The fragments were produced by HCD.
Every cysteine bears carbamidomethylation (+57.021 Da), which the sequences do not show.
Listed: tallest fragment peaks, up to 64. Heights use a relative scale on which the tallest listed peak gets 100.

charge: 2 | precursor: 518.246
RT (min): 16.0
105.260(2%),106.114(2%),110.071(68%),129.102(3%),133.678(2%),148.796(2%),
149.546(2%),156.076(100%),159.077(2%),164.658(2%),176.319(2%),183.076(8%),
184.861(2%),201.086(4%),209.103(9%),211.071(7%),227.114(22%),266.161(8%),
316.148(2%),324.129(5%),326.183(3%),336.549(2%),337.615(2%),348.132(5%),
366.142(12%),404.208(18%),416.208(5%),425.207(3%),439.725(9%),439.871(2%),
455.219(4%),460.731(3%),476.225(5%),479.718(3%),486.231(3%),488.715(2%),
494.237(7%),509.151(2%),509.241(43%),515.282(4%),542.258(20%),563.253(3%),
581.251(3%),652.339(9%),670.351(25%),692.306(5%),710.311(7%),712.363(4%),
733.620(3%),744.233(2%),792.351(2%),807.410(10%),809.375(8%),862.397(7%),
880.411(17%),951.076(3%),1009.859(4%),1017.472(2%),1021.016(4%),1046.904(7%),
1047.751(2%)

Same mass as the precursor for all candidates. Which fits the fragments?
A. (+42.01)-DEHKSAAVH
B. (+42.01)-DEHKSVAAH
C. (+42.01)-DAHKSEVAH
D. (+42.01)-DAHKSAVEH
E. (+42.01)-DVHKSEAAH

C, (+42.01)-DAHKSEVAH. The b and y ions that match come to 5 for A, 5 for B, 14 for C, 10 for D and 5 for E.

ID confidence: confident
Fragment matches:
110.071	imm(H)
156.076	y1
201.086	a2
209.103	y2-H2O
211.071	b2-H2O
227.114	y2
266.161	int(HK)
316.148	int(SEV)
326.183	y3
348.132	b3-H2O
366.142	b3
404.208	y7++
439.725	y8++
455.219	y4
476.225	b4-H2O
494.237	b4
509.241	parent-H2O++
542.258	y5
563.253	b5-H2O
652.339	y6-H2O
670.351	y6
692.306	b6-H2O
710.311	b6
792.351	b7-NH3
807.410	y7
809.375	b7
862.397	b8-H2O
880.411	b8